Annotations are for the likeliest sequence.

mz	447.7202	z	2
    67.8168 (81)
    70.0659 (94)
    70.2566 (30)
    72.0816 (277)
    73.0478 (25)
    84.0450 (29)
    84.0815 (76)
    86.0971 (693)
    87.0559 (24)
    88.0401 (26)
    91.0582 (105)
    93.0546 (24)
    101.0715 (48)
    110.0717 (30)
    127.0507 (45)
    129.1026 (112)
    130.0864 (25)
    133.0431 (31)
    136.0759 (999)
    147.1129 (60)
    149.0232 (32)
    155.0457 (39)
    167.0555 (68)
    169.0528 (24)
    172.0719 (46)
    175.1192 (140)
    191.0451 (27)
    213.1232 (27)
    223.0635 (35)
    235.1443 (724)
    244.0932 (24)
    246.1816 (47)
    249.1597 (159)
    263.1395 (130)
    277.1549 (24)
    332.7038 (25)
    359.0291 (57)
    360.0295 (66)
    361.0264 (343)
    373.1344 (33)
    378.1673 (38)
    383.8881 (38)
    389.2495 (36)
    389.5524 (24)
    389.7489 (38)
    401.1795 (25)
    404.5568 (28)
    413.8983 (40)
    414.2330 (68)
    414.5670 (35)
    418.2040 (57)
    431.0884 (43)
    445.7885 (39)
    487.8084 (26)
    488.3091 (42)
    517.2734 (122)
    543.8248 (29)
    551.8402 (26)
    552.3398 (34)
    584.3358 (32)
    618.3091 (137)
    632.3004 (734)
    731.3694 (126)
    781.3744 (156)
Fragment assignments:
* 175.1192 = y1
* 418.2040 = y3
* 517.2734 = y4
* 632.3004 = y5
* 731.3694 = y6
* 263.1395 = b2
* 378.1673 = b3
* 401.1795 = y3-NH3
* 235.1443 = a2
* 244.0932 = internal-QD
* 72.0816 = imm. V
* 84.0450 = imm. Q-NH3
* 88.0401 = imm. D
* 101.0715 = imm. Q
* 136.0759 = imm. Y
Rank 1: YVDVQDR - almost certain
Modified residues: none; Elemental formula: C38H59N11O14; Mass error: +1.7 ppm; Cleavages seen: 5 of 6; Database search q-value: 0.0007; Protein: Cytochrome P450 (WBGene00091776, A0A2A6CPK6); Observed mass: 893.426 Da; Order taken from the database: Q5-D6

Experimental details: The study's record names Caenorhabditis briggsae and Pristionchus pacificus. Digestion of the proteins employed trypsin. Data were collected with HCD fragmentation on Q Exactive Plus.